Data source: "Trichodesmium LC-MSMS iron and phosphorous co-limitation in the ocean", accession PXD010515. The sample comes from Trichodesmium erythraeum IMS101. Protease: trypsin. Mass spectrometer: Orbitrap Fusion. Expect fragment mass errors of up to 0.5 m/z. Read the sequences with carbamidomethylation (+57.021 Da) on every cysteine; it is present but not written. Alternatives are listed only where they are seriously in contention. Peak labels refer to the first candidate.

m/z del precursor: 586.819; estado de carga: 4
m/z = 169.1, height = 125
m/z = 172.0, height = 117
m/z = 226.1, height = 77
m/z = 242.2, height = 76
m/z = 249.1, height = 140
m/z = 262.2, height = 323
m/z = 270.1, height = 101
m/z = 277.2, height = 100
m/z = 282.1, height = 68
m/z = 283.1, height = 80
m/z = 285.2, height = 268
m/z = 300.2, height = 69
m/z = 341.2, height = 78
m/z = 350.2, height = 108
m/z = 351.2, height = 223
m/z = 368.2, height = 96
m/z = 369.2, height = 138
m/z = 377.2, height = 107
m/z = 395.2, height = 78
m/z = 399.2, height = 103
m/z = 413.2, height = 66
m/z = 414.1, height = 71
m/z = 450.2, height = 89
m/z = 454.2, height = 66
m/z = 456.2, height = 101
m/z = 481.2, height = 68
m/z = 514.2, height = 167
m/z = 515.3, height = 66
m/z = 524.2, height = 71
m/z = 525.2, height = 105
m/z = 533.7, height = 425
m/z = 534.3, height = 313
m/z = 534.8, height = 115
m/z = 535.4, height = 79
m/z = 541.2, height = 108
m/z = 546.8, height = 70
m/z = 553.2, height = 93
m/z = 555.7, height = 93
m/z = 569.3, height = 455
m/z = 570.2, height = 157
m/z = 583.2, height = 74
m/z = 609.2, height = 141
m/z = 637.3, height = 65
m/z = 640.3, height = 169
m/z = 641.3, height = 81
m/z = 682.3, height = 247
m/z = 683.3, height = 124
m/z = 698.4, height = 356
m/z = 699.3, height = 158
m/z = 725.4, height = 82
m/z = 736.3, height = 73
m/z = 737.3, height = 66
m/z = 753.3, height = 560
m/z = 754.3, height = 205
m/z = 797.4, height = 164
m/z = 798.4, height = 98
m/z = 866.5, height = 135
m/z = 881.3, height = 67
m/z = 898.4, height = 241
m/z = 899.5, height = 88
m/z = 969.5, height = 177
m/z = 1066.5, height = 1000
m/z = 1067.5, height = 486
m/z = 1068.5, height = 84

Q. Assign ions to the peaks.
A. y2 262.2 | y3 377.2 | y4 514.2 | y6 698.4 | y7 797.4 | y7(2+) 399.2 | y8 898.4 | y9 969.5 | y10 1066.5 | y10(2+) 533.7 | y12(3+) 413.2 | b2 285.2 | b4 456.2 | b5 569.3 | b6 682.3 | b7 753.3 | b8 866.5 | b11(2+) 583.2 | b12(2+) 640.3 | y8-17 881.3 | b7-17 736.3 | a5 541.2 | a7 725.4 | y4 isotope 515.3 | b5 isotope 570.2 | b6 isotope 683.3 | y6 isotope 699.3 | b7 isotope 754.3 | y7 isotope 798.4 | y8 isotope 899.5 | y10 isotope 1067.5

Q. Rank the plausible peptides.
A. FHGNLIALQNGIPATVIAHDSR
Estimated confidence: 0.99

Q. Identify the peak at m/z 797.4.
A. m/z 797.4 is y7: the last 7 residues (VIAHDSR), charge 1+.

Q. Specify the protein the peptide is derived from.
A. Polysaccharide pyruvyl transferase domain-containing protein (Tery_3237, Q10ZH2), residues 291 to 312.

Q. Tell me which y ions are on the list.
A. y2, y3, y4, y6, y7, y8, y9, y10 and y12.